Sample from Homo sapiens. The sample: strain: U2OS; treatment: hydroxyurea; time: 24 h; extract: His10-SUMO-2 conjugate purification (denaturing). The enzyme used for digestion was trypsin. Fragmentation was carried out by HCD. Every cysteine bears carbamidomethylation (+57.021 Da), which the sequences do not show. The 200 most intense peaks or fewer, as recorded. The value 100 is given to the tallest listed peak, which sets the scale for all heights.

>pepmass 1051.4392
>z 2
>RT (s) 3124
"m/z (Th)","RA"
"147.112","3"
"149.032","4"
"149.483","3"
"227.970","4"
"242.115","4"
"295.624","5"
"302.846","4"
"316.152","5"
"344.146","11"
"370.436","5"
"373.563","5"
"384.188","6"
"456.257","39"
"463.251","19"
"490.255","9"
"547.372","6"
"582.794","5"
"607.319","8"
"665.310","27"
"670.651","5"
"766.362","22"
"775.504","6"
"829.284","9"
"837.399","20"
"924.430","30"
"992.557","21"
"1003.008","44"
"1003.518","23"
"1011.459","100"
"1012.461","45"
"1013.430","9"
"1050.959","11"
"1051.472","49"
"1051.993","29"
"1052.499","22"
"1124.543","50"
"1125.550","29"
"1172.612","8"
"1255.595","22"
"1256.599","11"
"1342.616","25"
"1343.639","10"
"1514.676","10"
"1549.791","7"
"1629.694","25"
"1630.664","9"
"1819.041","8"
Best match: DDIEDGDSMISSATSDTGSAK
Match confidence: firm
Mods: none; Chemical formula: C81H132N22O41S; Precursor mass error: -0.1 ppm; Backbone bonds with an ion: 13 of 20; Source protein: Protein polybromo-1 (PBRM1, Q86U86); Location: 491-511; Residues the ladder does not order: D1-I3, G6-D7, S15-D16, T17-A20
Annotation:
ion	m/z
y1	147.11
a3	316.15
b3	344.15
y5	463.25
y7	665.31
y8	766.36
b8-H2O	829.28
y9	837.40
y10	924.43
y11	1011.46
y11 iso1	1012.46
y12	1124.54
y12 iso1	1125.55
y13	1255.60
y13 iso1	1256.60
y14	1342.62
y16	1514.68
y17	1629.69